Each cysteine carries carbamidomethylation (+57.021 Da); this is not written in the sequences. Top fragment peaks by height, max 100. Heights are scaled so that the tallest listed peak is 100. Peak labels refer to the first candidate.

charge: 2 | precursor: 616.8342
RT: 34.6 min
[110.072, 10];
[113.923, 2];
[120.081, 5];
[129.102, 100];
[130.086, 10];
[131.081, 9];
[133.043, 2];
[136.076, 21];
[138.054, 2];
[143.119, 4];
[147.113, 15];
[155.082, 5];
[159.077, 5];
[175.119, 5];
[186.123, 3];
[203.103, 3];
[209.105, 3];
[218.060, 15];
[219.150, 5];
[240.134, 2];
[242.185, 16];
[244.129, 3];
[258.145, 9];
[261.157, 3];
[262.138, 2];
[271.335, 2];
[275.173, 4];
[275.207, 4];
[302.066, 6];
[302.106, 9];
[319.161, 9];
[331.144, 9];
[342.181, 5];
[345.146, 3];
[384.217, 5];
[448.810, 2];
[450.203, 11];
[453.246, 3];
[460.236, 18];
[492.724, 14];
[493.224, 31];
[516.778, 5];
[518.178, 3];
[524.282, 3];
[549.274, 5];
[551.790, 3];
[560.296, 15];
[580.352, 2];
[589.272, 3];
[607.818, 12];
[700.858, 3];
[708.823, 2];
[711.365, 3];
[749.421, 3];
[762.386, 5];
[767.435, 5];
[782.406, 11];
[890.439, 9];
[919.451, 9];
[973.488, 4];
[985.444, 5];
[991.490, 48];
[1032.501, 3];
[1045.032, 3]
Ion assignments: 147.113 [y1] | 262.138 [y2] | 319.161 [y3] | 450.203 [y4] | 549.274 [y5] | 762.386 [y7] | 890.439 [y8] | 991.490 [y9] | 560.296 [y10(2+)] | 242.185 [b2] | 129.102 [y1-H2O] | 130.086 [y1-NH3] | 244.129 [y2-H2O] | 973.488 [y9-H2O] | 551.790 [y10-NH3(2+)] | 342.181 [internal QNV]
Leading candidate: IKTQNVVMGDK
How sure: very high
Modifications: none; Molecular formula: C52H93N15O17S; Precursor error: -4.5 ppm; Backbone bonds with an ion: 9 of 10; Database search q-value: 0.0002; Protein: protein-N(pi)-phosphohistidine--sucrose phosphotransferase (BSQ49_00775, A0A3Q8CWW0); Location: 636-646

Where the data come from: Sample conditions: organism: Liquorilactobacillus hordei; strain: TMW 1.1822; material: whole culture cells; treatment: none (single culture); time: 10 hour; medium: water kefir medium. Proteins were proteolysed with trypsin. These are HCD spectra acquired on Q Exactive HF.